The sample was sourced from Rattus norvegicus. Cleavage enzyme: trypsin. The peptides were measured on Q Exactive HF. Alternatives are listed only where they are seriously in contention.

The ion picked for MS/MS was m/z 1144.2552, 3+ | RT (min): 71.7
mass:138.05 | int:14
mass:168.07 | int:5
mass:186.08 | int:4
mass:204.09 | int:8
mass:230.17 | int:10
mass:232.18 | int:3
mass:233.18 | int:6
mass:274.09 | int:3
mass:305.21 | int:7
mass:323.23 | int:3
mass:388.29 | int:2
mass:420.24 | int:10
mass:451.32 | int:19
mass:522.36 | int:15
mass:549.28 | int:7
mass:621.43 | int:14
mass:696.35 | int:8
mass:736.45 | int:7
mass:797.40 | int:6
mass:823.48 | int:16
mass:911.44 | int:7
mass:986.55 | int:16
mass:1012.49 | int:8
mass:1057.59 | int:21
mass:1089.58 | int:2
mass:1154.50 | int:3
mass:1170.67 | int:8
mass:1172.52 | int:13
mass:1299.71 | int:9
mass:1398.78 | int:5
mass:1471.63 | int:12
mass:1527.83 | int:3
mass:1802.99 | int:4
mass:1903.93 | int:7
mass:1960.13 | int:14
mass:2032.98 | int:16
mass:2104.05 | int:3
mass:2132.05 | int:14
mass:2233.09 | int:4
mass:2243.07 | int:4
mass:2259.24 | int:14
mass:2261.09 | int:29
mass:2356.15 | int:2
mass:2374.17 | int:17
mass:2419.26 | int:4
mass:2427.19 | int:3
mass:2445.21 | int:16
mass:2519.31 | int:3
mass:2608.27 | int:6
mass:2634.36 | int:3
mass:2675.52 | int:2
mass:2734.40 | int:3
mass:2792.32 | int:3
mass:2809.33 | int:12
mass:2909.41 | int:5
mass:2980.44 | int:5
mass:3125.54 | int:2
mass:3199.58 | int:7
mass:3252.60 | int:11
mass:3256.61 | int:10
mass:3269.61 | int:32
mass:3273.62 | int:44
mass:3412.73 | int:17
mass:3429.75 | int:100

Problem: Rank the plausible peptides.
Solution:
- [TMTpro]-DEFTNTC[Carbamidomethyl]PSDK[TMTpro]EVEIAYSDVAK[TMTpro]	near certain, 99%

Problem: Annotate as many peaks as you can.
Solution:
mz,ion
451.32,y1+
522.36,y2+
621.43,y3+
736.45,y4+
823.48,y5+
986.55,y6+
1057.59,y7+
1170.67,y8+
1299.71,y9+
1398.78,y10+
1527.83,y11+
1960.13,y12+
2259.24,y15+
2419.26,y16+
2634.36,y18+
420.24,b1+
549.28,b2+
696.35,b3+
797.40,b4+
911.44,b5+
1012.49,b6+
1172.52,b7+
1471.63,b10+
1903.93,b11+
2032.98,b12+
2132.05,b13+
2261.09,b14+
2374.17,b15+
2445.21,b16+
2608.27,b17+
2909.41,b20+
2980.44,b21+
1154.50,b7-H2O+
2243.07,b14-H2O+
2356.15,b15-H2O+
2427.19,b16-H2O+
2792.32,b19-H2O+
2104.05,a13+
2233.09,a14+
305.21,intact tag

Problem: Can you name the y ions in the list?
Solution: y1, y2, y3, y4, y5, y6, y7, y8, y9, y10, y11, y12, y15, y16 and y18.

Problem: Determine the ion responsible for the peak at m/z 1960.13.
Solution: m/z 1960.13 is due to y12+, that is, the last 12 residues (KEVEIAYSDVAK), charge 1+.

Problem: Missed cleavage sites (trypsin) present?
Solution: Uncut after K11; total 1.